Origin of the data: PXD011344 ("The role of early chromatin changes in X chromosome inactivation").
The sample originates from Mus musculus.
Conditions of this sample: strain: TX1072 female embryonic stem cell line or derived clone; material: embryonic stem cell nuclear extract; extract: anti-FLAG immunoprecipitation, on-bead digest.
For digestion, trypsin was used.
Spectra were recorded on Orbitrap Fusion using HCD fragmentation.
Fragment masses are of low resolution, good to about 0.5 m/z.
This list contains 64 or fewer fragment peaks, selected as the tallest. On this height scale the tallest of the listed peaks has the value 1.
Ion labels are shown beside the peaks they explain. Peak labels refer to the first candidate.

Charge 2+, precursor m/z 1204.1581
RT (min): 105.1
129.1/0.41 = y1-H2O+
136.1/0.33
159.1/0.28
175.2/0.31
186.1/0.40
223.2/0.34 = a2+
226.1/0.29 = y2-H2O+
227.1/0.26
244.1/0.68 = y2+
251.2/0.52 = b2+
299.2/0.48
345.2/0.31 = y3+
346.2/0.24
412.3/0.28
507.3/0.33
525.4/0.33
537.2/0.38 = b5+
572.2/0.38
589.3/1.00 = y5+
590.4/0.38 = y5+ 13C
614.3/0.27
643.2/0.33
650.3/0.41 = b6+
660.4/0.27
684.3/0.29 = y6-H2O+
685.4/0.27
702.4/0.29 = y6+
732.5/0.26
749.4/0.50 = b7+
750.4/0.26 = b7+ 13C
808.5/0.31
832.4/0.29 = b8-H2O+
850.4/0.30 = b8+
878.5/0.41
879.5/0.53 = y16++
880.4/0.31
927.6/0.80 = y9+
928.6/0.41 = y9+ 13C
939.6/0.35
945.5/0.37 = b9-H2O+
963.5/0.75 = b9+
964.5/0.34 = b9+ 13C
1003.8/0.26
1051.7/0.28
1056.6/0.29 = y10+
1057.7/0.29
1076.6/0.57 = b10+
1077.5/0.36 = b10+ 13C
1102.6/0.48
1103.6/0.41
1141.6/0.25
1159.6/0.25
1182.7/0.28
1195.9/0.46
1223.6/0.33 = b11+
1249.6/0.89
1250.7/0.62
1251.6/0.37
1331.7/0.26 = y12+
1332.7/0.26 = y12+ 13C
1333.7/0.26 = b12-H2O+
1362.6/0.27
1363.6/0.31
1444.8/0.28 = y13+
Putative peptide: HIGNDIVTIIFQEPGALPFTPK
Assignment confidence: 0.99
Mods: none
Calculated mass: 2406.2947 Da
Precursor error: +2.9 ppm
Backbone bonds with an ion: 14 of 21
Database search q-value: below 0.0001
From protein: Signal-induced proliferation-associated 1-like protein 3 (Sipa1l3, G3X9J0)
Organism: Mus musculus
Observed mass: 2406.302 Da
Stretches of unproven order: H1-I2, G3-D5, P14-A16, P18-F19, P21-K22